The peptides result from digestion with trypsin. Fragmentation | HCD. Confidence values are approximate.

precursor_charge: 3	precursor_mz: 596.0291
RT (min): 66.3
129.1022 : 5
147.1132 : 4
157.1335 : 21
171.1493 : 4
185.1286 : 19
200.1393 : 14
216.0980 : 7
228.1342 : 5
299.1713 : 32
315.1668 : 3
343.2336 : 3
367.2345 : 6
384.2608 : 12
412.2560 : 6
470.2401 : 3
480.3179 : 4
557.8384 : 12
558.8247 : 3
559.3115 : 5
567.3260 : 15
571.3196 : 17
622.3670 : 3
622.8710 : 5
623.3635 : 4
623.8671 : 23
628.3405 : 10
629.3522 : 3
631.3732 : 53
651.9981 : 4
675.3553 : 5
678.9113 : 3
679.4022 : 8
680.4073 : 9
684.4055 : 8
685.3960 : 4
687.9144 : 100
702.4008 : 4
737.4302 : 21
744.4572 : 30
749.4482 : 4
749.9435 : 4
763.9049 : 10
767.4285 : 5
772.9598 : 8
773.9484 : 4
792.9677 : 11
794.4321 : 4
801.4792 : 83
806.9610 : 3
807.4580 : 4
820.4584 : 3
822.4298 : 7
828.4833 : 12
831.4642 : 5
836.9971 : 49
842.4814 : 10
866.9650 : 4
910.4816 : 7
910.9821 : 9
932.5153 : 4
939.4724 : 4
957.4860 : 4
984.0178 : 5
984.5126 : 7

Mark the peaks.
129.10 is y1-H2O, 147.11 is y1, 157.13 is a2, 185.13 is b2, 200.14 is y3-NH3++, 228.13 is int NI, 299.17 is b3, 384.26 is a4, 412.26 is b4, 557.84 is y9++, 622.37 is y10-H2O++, 631.37 is y10++, 678.91 is y11-H2O++, 679.40 is y11-NH3++, 687.91 is y11++, 744.46 is y12++, 792.97 is y13-NH3++, 801.48 is y13++, 828.48 is y14-NH3++, 837.00 is y14++

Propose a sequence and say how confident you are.
LANILFTQELARRLK (prob. 0.99)

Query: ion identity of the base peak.
For m/z 687.9144, the assignment is y11++: the last 11 residues (LFTQELARRLK), charge 2+.

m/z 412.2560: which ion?
The peak at m/z 412.2560 is b4: the first 4 residues (LANI), charge 1+.

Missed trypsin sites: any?
The enzyme failed to cut after R12 and R13, giving a count of 2.